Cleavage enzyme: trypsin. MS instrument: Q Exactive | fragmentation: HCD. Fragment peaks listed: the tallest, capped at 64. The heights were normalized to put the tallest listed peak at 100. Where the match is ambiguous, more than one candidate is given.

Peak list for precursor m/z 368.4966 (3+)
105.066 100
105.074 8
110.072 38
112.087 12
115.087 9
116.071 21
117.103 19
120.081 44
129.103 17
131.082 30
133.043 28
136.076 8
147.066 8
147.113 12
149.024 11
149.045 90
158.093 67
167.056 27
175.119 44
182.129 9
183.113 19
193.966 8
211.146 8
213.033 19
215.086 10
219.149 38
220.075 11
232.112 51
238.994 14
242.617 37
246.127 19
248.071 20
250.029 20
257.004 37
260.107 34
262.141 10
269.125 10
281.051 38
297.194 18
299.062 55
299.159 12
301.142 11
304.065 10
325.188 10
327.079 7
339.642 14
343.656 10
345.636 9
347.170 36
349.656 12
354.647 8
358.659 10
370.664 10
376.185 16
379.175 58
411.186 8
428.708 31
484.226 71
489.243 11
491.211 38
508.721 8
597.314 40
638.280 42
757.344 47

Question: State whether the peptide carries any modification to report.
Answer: Yes, specifically carbamidomethylation on C2 and carbamidomethylation on C4.

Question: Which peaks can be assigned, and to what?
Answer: y1 +R 175.119 | y3 +GD 347.170 | y4 +H 484.226 | y4^2 242.617 | y5 +L 597.314 | y5^2 299.159 | y6 +C(cam) 757.344 | y6^2 379.175 | y7^2 +V 428.708 | y8^2 +C(cam) 508.721 | b2 +SC(cam) 248.071 | y1-NH3 158.093 | y6-NH3^2 370.664 | a2 220.075 | imm H 110.072 | imm R-NH3 112.087 | imm C(cam) 133.043

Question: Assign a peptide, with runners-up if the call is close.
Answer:
  SC(cam)VC(cam)LHGDR (prob. 0.99)

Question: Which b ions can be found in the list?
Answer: b2.

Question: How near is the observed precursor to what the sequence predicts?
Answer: theoretical_mz=368.4955; error=+2.9 ppm.

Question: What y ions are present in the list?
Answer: y1, y3, y4, y5, y6, y7 and y8.